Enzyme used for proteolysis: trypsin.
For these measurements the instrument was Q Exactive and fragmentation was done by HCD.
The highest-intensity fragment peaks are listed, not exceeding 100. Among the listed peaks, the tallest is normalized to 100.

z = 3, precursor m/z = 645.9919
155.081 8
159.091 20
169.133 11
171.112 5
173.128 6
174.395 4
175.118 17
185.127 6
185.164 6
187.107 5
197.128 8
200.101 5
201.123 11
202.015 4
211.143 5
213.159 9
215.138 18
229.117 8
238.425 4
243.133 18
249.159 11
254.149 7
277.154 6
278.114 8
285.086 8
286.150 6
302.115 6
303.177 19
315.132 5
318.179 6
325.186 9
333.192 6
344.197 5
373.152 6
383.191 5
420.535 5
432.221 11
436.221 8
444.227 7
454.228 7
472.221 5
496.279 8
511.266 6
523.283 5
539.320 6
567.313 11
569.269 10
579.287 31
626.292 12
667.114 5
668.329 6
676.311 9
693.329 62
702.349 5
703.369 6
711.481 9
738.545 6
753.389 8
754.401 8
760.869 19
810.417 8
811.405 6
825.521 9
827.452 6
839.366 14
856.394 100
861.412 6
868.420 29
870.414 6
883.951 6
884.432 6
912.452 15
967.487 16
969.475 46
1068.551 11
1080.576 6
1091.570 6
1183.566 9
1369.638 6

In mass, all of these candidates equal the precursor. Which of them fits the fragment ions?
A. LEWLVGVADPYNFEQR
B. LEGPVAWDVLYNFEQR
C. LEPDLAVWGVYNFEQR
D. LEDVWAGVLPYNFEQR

LEGPVAWDVLYNFEQR, listed as B. Series b and y, matched ions: 8 for A, 17 for B, 8 for C and 8 for D.

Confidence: confident, 99%
Peaks accounted for:
155.08 internal GP
159.09 imm(W)
169.13 internal PV-CO
171.11 internal VA
175.12 y1
185.16 internal VL-CO
197.13 internal PV
213.16 internal VL
215.14 a2
243.13 b2
249.16 internal LY-CO
254.15 internal GPV
277.15 internal LY
278.11 internal YN
286.15 y2-NH3
302.12 internal WD
303.18 y2
325.19 internal GPVA
373.15 internal AWD
383.19 internal EGPV
432.22 y3
472.22 internal VAWD
496.28 b5
539.32 a6
567.31 b6
569.27 internal PVAWD
579.29 y4
676.31 y5-NH3
693.33 y5
753.39 b7
839.37 y6-NH3
856.39 y6
868.42 b8
967.49 b9
969.48 y7
1068.55 y8
1080.58 b10
1183.57 y9
1369.64 y10